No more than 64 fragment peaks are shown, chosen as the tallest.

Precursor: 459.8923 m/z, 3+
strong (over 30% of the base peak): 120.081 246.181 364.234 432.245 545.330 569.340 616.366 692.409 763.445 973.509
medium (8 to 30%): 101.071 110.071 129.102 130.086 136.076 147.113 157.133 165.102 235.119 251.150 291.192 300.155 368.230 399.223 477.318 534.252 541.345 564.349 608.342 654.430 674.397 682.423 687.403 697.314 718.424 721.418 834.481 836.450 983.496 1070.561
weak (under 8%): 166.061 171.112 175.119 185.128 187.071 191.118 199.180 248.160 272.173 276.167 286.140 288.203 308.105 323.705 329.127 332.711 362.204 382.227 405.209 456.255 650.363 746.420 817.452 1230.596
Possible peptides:
1) FC(cam)PHDLFVNTK - 99%
Elemental formula: C63H92N16O17S
Calculated mass: 1376.6547 Da
Backbone bonds with an ion: 9 of 10
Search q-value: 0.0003
Annotated peaks:
110.071 imm H
120.081 imm F
129.102 y1-H2O
130.086 y1-NH3
147.113 y1
248.160 y2
308.105 b2
329.127 b5 2+
362.204 y3
608.342 y5
721.418 y6
836.450 y7
973.509 y8
1070.561 y9
1230.596 y10

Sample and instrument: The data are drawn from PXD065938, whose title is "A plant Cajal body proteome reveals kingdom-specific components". Species: Nicotiana benthamiana. Experimental condition: material: leaf nuclear fractions and isolated Cajal bodies; extract: fluorescence-activated sorted nuclei and particles, crosslink reversed; method: label-free, Orbitrap Exploris 480, top20 HCD; pooled peak list. The sample was digested using trypsin. Where isotope peaks gave a fragment's charge, it was converted to its singly charged m/z.